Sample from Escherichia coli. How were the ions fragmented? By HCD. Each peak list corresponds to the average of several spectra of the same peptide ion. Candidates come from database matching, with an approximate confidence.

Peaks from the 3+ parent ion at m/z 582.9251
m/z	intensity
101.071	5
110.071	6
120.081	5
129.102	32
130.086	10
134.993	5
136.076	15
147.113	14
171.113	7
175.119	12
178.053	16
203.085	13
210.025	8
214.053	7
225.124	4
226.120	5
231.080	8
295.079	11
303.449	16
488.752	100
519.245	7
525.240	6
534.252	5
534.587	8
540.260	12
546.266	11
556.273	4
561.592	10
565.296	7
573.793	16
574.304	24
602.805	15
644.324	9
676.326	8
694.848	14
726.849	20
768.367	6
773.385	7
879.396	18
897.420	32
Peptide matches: {"M(ox)M(ox)TM(ox)LDPANAERYR": "strong, 90%"}
Mods: oxidation on M1, oxidation on M2 and oxidation on M4
Monoisotopic mass: 1745.7535 Da
Explained intensity: 43%
Backbone bonds with an ion: 6 of 13
Protein: UPF0304 protein YfbU (yfbU, P0A8W8)
Stretches of unproven order: P7-Y13
Peak identities: Y immonium 136.08, y1 175.12, b2-CH4SO 231.08, b2 295.08, y8 2+ 488.75, y9 2+ 546.27, precursor-CH4SO 3+ 561.59, y10 2+ 602.81, y11-CH4SO 2+ 644.32, y11 2+ 676.33, y12-CH4SO 2+ 694.85, y12 2+ 726.85